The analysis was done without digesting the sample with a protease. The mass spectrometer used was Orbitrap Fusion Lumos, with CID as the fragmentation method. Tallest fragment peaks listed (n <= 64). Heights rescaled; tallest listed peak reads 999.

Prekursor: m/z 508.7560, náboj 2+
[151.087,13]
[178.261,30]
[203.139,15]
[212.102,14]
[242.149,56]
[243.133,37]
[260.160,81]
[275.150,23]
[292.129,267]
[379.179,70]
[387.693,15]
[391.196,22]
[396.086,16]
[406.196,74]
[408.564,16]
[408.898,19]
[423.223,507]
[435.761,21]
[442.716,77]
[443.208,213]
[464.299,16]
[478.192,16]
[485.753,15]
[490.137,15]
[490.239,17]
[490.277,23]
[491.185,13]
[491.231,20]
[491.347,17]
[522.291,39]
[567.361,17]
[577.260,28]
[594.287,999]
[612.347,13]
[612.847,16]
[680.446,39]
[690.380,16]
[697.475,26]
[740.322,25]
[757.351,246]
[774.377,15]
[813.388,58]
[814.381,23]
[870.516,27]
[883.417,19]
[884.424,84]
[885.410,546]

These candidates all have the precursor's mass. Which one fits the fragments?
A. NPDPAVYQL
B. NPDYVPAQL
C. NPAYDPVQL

Best fit: A
Matched b and y ion counts: 8 for A, 5 for B and 4 for C.

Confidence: 99%
Annotation:
mz,ion
594.287,b6
885.410,b8
423.223,y3
292.129,internal-YQ
757.351,b7
260.160,y2
406.196,y3-NH3
242.149,y2-H2O
522.291,y4
243.133,y2-NH3
577.260,b6-NH3
740.322,b7-NH3
391.196,internal-VYQ
478.192,b5-NH3
690.380,y6
212.102,b2